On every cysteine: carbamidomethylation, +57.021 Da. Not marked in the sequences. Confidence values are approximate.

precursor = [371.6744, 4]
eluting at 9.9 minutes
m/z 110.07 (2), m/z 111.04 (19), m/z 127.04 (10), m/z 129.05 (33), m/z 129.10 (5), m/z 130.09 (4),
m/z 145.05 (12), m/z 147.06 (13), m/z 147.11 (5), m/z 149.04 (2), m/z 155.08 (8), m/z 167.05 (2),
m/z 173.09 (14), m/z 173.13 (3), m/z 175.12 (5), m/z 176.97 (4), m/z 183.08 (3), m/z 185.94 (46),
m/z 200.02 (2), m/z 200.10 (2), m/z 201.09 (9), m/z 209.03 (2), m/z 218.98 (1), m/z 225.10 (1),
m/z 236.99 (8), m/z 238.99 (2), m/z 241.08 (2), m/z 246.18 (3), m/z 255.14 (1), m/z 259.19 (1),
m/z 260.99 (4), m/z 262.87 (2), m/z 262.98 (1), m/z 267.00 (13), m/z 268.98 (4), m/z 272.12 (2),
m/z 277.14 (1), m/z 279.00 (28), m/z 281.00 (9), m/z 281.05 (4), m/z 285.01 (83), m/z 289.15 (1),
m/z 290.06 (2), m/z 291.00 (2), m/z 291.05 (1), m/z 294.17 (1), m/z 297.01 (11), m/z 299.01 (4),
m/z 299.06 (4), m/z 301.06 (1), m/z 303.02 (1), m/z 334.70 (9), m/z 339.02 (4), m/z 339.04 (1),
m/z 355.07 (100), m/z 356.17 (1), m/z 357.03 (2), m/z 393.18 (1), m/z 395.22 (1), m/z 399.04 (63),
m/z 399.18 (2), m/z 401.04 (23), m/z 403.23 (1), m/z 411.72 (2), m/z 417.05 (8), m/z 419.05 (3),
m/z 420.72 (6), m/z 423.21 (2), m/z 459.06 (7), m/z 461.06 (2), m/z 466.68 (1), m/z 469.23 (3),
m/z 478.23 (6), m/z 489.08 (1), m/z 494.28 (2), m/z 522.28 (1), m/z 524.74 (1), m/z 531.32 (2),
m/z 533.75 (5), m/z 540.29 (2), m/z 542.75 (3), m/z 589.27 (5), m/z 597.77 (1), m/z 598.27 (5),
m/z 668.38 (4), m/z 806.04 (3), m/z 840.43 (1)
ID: AEAQEN[+0.9840]GDHREVK
Confidence in the match: 90%
Other contenders: -
Elemental formula: C59H94N20O25
Monoisotopic mass: 1482.6699 Da
Cleavages seen: 9 of 12
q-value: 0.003
Protein match: Forkhead box protein K2 (FOXK2, Q01167)
Position in protein: 513-525
Protein's organism: Homo sapiens
Observed mass: 1482.668 Da
Peak assignments: 110.07 (imm(H)) | 129.10 (y1-H2O) | 130.09 (y1-NH3) | 147.11 (y1) | 173.09 (a2) | 183.08 (b2-H2O) | 201.09 (b2) | 246.18 (y2) | 272.12 (b3) | 334.70 (y5++) | 411.72 (y7-H2O++) | 420.72 (y7++) | 469.23 (y8-H2O++) | 478.23 (y8++) | 531.32 (y4) | 533.75 (y9-H2O++) | 542.75 (y9++) | 597.77 (y10-H2O++) | 598.27 (y10-NH3++) | 668.38 (y5) | 840.43 (y7)

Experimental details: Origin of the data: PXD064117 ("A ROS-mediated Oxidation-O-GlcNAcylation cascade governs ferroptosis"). The biological source of the sample is Homo sapiens. The study examines how ferroptosis-induced reactive oxygen species oxidise and activate O-GlcNAc transferase (OGT), which O-GlcNAcylates FOXK2 to drive SLC7A11 transcription and ferroptosis resistance in hepatocellular carcinoma. Immunoprecipitated FOXK2 and gel-purified OGT were digested and analysed by LC-MS/MS to map O-GlcNAcylation and oxidation sites. Conditions of this sample: material: immunoprecipitated FOXK2 protein; extract: FOXK2 immunoprecipitation, S-Trap digest. Cleavage enzyme: trypsin. Acquisition: HCD on Orbitrap Fusion Lumos.